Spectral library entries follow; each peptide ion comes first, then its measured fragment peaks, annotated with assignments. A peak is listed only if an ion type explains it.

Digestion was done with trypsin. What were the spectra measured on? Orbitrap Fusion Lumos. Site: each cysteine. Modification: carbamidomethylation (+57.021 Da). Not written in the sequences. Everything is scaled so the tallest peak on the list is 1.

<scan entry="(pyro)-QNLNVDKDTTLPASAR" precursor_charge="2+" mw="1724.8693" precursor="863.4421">
<mass_to_charge>169.097 175.119 186.124 214.118 226.082 228.134 244.129 246.155 282.182 311.170 329.145 333.188 339.165 359.156 404.223 425.211 435.198 436.180 441.247 453.208 484.250 501.278 524.283 530.291 552.277 587.806 614.362 637.337 650.277 715.410 750.900 816.456 854.428 893.401 910.422 913.472 931.481 1011.476 1059.579 1174.602 1273.678 1370.675 1387.720</mass_to_charge>
<I>0.03 0.15 0.08 0.04 0.04 0.18 0.06 0.05 0.03 0.18 0.06 0.04 0.32 0.03 0.03 0.11 0.03 0.09 0.03 0.35 0.12 1.00 0.05 0.07 0.23 0.05 0.23 0.03 0.06 0.22 0.02 0.63 0.10 0.04 0.11 0.05 0.79 0.02 0.42 0.85 0.13 0.03 0.13</I>
<ion>"int PA" "y1" "int NV-CO" "int NV" "b2" "int NL" "int DK" "y2" "int LPA" "a3" "int NVD" "y3" "b3" "int DKD" "y4" "a4" "b4-H2O" "b4-NH3" "int NLNV" "b4" "y5-NH3" "y5" "a5" "y10^2" "b5" "y11^2" "y6" "y12^2" "b6-NH3" "y7" "y14^2" "y8" "precursor-H2O^2" "b8-NH3" "b8" "y9-H2O" "y9" "b9" "y10" "y11" "y12" "y13-NH3" "y13"</ion>
</scan>
Match probability: 0.99

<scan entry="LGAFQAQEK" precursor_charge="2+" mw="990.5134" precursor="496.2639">
<mass_to_charge>101.071 120.081 129.102 130.086 143.118 147.113 171.113 191.117 200.103 219.113 242.150 258.110 258.145 328.162 347.172 375.693 386.203 387.188 404.216 475.249 585.297 586.281 603.307 750.377 821.413 861.415 878.435</mass_to_charge>
<I>0.05 0.20 0.05 0.03 0.11 0.05 0.52 0.10 0.04 0.04 0.20 0.04 0.08 0.05 0.07 0.05 0.08 0.09 0.11 0.46 0.07 0.22 0.34 0.41 0.32 0.06 1.00</I>
<ion>"immonium Q" "immonium F" "y1-H2O" "y1-NH3" "a2" "y1" "b2" "int AF-CO" "int QA" "int AF" "b3" "int QE" "y2-H2O" "int QAQ" "int AFQ" "y6^2" "y3-H2O" "y3-NH3" "y3" "y4" "y5-H2O" "y5-NH3" "y5" "y6" "y7" "y8-NH3" "y8"</ion>
</scan>
Match probability: 0.99

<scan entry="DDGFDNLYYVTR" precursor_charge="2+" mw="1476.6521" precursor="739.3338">
<mass_to_charge>120.081 136.075 158.092 173.056 175.119 177.102 201.123 203.066 205.096 230.076 231.061 259.139 263.102 270.071 276.166 288.082 320.123 327.133 343.160 358.208 375.235 377.143 391.197 407.155 417.139 435.151 521.273 532.168 538.298 550.181 647.193 684.339 701.360 777.311 814.446 911.458 928.486 1026.491 1043.513 1190.582 1247.592</mass_to_charge>
<I>0.33 0.06 0.02 0.02 0.15 0.13 0.02 0.11 0.04 0.04 0.31 0.08 0.03 0.03 0.22 0.36 0.06 0.04 0.07 0.03 0.22 0.02 0.03 0.06 0.04 0.06 0.03 0.06 0.53 0.03 0.05 0.03 1.00 0.03 0.34 0.03 0.52 0.12 0.87 0.10 0.08</I>
<ion>"immonium F" "immonium Y" "y1-NH3" "int DG" "y1" "int GF-CO" "int VT" "a2" "int GF" "int DN" "b2" "y2-NH3" "int FD" "b3-H2O" "y2" "b3" "int DGF" "int YY" "int DNL" "y3-NH3" "y3" "int FDN" "int NLY" "a4" "b4-H2O" "b4" "y4-NH3" "b5-H2O" "y4" "b5" "b6-NH3" "y5-NH3" "y5" "b7" "y6" "y7-NH3" "y7" "y8-NH3" "y8" "y9" "y10"</ion>
</scan>
Match probability: 0.99

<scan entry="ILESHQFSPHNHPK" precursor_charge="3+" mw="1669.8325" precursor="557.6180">
<mass_to_charge>102.055 110.071 129.102 130.086 147.112 199.180 226.153 227.175 244.164 353.158 495.269 537.758 632.322 713.838 714.329 729.379 816.412 963.468 1091.535 1228.607 1315.635 1444.676 1540.741 1557.745</mass_to_charge>
<I>0.22 0.50 0.46 0.28 0.64 1.00 0.20 0.42 0.83 0.24 0.19 0.18 0.26 0.29 0.41 0.70 0.40 0.40 0.23 0.42 0.59 0.75 0.24 0.94</I>
<ion>"immonium E" "immonium H" "y1-H2O" "y1-NH3" "y1" "a2" "y2-H2O" "b2" "y2" "int SHQ" "y4" "y9-NH3^2" "y5" "y12-H2O^2" "y12-NH3^2" "y6" "y7" "y8" "y9" "y10" "y11" "y12" "y13-NH3" "y13"</ion>
</scan>
Match probability: 0.99